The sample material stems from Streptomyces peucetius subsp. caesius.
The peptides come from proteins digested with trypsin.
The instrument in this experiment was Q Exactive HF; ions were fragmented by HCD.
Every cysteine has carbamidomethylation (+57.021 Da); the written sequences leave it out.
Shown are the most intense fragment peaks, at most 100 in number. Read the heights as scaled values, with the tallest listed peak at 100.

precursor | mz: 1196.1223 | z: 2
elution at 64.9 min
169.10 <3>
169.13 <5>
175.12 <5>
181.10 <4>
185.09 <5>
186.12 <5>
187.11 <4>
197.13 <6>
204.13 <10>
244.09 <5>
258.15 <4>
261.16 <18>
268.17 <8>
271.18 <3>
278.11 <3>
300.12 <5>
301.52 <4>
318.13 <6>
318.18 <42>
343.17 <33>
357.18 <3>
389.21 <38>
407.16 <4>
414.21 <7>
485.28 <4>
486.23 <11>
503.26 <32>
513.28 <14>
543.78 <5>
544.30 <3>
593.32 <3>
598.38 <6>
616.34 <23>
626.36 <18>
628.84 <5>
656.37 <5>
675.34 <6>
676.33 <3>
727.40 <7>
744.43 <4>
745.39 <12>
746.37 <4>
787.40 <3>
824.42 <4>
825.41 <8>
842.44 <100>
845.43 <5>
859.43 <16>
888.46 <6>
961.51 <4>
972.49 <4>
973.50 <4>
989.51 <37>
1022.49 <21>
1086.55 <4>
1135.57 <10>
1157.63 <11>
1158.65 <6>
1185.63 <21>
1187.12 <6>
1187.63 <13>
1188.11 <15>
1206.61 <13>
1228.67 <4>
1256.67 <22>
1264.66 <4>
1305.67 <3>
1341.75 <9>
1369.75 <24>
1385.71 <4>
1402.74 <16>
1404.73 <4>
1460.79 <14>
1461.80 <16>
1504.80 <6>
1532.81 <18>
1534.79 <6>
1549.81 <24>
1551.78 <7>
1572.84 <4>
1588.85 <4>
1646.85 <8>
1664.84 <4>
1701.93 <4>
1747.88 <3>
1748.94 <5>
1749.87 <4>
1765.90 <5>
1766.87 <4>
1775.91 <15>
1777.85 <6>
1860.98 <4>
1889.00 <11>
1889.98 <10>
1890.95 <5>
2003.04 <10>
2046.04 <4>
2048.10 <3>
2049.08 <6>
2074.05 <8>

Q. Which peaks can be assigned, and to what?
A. {"204.13": "y2", "261.16": "y3", "318.18": "y4", "389.21": "y5", "503.26": "y6", "616.34": "y7", "745.39": "y8", "859.43": "y9", "1022.49": "y10", "1135.57": "y11", "1206.61": "y12", "1305.67": "y13", "1402.74": "y14", "1549.81": "y15", "1664.84": "y16", "1765.90": "y17", "2049.08": "y20", "343.17": "b3", "414.21": "b4", "513.28": "b5", "626.36": "b6", "727.40": "b7", "842.44": "b8", "989.51": "b9", "1086.55": "b10", "1185.63": "b11", "593.32": "b11²⁺", "1256.67": "b12", "628.84": "b12²⁺", "1369.75": "b13", "1532.81": "b14", "1646.85": "b15", "1775.91": "b16", "888.46": "b16²⁺", "1889.00": "b17", "2003.04": "b18", "2074.05": "b19", "186.12": "y2-H2O", "187.11": "y2-NH3", "486.23": "y6-NH3", "1385.71": "y14-NH3", "1747.88": "y17-H2O", "1860.98": "y18-H2O", "824.42": "b8-H2O", "825.41": "b8-NH3", "972.49": "b9-NH3", "485.28": "a5", "1157.63": "a11", "1228.67": "a12", "1341.75": "a13", "1187.12": "precursor-H2O²⁺", "169.13": "int. PV-CO", "197.13": "int. PV", "244.09": "int. NE", "268.17": "int. PVA", "278.11": "int. YN", "357.18": "int. NEL", "407.16": "int. YNE", "973.50": "b9-NH3 M+1", "1187.63": "precursor-H2O²⁺ M+1"}

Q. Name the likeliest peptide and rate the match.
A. RADAVITDFPVALYNELNAGGGK (prob. 99%)

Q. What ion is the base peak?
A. m/z 842.44 is identified as b8, representing the first 8 residues (RADAVITD), charge 1+.

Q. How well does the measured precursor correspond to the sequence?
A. By calculation the m/z is 1196.1188, which means an error of +2.9 ppm.

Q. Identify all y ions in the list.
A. y2, y3, y4, y5, y6, y7, y8, y9, y10, y11, y12, y13, y14, y15, y16, y17 and y20.